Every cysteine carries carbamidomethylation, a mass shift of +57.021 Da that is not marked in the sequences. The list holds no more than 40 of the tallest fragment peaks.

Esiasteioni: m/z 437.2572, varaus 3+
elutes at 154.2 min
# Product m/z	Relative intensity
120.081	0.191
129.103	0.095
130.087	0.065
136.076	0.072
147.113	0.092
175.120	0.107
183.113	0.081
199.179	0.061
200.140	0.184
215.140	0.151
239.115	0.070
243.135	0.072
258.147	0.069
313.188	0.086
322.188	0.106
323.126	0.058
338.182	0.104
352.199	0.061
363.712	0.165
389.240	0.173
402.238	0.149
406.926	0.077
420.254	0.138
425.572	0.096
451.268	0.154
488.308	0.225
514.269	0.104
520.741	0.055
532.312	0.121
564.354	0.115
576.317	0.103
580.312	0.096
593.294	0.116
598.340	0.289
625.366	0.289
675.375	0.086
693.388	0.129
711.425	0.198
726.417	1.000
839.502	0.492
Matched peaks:
129.103: y1-H2O
130.087: y1-NH3
147.113: y1
200.140: a2
215.140: IT internal
239.115: TH internal
243.135: LE internal
258.147: y2-H2O
313.188: y5++
338.182: THV internal
352.199: ITH internal
363.712: y6++
389.240: y3
420.254: y7++
451.268: ITHV internal
488.308: y4
532.312: y9-H2O++
625.366: y5
726.417: y6
839.502: y7
Possible peptides:
1. NLELITHVLEK via the M+1 peak: 0.90
2. EKGRLLSHIEK: 0.05
Mods: none | Chemical formula: C59H101N15O18 | Calculated mass: 1307.7449 Da | Explained intensity: 62% | Cleavages seen: 6 of 10

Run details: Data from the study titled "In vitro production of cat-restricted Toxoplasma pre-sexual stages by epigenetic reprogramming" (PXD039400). The study covers Homo sapiens and Toxoplasma gondii RH. Recorded for this sample: strain: RH AP2XII-1 mAID / AP2XI-2 mAID; material: infected human foreskin fibroblast cells; genotype: AP2XII-1 and AP2XI-2 conditional double knockdown (auxin-inducible degron); treatment: indole-3-acetic acid (AP2 depletion); time: 48 h; medium: DMEM with 10% fetal bovine serum. The peptides result from digestion with trypsin. The spectra were recorded on Q Exactive HF.